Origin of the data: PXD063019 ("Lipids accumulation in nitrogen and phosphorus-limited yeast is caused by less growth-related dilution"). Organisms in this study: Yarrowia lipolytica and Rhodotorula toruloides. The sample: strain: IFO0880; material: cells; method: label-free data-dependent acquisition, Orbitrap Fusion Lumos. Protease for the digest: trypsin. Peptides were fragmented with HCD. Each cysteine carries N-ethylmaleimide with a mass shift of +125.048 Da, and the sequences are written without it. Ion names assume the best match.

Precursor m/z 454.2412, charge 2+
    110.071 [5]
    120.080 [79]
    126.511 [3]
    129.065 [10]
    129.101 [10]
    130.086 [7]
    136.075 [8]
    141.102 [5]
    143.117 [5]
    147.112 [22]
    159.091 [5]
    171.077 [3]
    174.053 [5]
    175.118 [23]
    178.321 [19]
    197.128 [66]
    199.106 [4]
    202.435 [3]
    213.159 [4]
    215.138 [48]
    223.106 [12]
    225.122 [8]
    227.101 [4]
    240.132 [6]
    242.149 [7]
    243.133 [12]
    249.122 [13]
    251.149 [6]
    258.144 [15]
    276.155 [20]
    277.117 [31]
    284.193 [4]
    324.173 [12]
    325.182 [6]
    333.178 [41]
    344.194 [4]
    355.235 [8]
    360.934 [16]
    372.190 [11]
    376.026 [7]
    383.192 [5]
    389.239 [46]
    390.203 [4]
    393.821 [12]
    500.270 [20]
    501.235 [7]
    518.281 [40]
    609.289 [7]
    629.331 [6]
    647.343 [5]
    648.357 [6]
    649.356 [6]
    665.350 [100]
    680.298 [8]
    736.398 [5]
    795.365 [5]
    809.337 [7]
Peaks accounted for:
147.112: y1+
276.155: y2+
389.239: y3+
518.281: y4+
665.350: y5+
333.178: y5++
243.133: b2+
390.203: b3+
129.101: y1-H2O+
130.086: y1-NH3+
258.144: y2-H2O+
500.270: y4-H2O+
647.343: y5-H2O+
324.173: y5-H2O++
225.122: b2-H2O+
372.190: b3-H2O+
501.235: b4-H2O+
215.138: a2+
249.122: internal-FE-CO
277.117: internal-FE
120.080: F immonium
Likeliest peptide: EIFELEK (0.95)
Modifications: none
Molecular formula: C42H66N8O14
Calculated mass: 906.4698 Da
Mass error: -2.2 ppm
Share of listed intensity explained: 64%
Measured neutral mass: 906.468 Da